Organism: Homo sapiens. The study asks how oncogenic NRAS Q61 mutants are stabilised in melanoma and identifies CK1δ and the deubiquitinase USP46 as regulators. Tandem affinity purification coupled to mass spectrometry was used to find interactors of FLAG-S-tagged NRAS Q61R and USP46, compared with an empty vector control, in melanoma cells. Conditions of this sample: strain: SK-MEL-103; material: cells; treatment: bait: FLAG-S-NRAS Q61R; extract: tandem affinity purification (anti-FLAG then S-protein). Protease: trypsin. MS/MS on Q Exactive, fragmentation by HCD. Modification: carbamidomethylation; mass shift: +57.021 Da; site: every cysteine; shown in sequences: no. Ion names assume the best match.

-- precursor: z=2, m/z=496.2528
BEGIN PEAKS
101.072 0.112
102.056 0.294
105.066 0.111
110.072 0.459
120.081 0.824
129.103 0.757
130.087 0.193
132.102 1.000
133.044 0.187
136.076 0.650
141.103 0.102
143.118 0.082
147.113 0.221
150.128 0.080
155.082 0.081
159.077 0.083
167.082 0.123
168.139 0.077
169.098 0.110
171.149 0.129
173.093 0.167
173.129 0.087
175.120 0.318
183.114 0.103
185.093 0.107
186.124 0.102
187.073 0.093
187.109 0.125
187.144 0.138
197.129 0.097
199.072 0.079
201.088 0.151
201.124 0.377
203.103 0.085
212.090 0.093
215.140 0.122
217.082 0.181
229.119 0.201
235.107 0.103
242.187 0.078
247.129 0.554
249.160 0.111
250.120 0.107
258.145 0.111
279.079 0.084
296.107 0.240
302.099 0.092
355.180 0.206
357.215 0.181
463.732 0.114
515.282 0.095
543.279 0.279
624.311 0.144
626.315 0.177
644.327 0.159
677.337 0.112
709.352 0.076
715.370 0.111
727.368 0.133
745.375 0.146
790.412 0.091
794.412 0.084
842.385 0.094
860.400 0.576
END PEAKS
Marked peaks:
* 132.102 = y1
* 247.129 = y2
* 242.187 = b2
* 357.215 = b3
* 543.279 = b5
* 644.327 = b6
* 745.375 = b7
* 860.400 = b8
* 229.119 = y2-H2O
* 626.315 = b6-H2O
* 727.368 = b7-H2O
* 842.385 = b8-H2O
* 515.282 = a5
* 302.099 = int DGE
* 102.056 = immonium E
Best match: KLDGETTDL - 99%
Modifications: none
Formula: C41H70N10O18
Monoisotopic mass: 990.4870 Da
Share of listed intensity explained: 32%
Backbone bonds with an ion: 6 of 8
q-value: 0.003
From protein: Myosin-10 (MYH10, P35580)
Organism: Homo sapiens
Cleavage: one end was not made by the enzyme